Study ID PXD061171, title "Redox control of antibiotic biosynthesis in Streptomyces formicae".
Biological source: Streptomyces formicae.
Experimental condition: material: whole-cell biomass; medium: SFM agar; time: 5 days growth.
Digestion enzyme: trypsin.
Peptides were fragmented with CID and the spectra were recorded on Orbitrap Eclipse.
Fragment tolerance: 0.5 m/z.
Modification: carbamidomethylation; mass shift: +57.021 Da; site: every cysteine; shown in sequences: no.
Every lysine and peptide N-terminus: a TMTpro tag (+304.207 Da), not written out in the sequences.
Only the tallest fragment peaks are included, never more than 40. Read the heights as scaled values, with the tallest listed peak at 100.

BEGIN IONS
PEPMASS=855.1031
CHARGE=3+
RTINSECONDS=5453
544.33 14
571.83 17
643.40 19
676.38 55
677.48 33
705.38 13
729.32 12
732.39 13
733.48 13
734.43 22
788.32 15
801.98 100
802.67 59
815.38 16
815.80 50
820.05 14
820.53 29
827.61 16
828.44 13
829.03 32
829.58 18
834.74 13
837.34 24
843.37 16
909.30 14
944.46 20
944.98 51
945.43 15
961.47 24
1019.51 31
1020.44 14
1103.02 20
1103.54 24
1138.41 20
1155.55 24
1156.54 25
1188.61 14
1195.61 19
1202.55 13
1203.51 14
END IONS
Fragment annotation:
y6+ 676.38
y9+ 961.47
y11+ 1155.55
b4+ 705.38
b7+ 1019.51
b12++ 801.98
b15++ 944.98
b20+++ 815.80
b7+ iso1 1020.44
Proposed peptides: {"LESAQADYLLGHLGDIGRDDT": "80%"}
Measured neutral mass: 2562.287 Da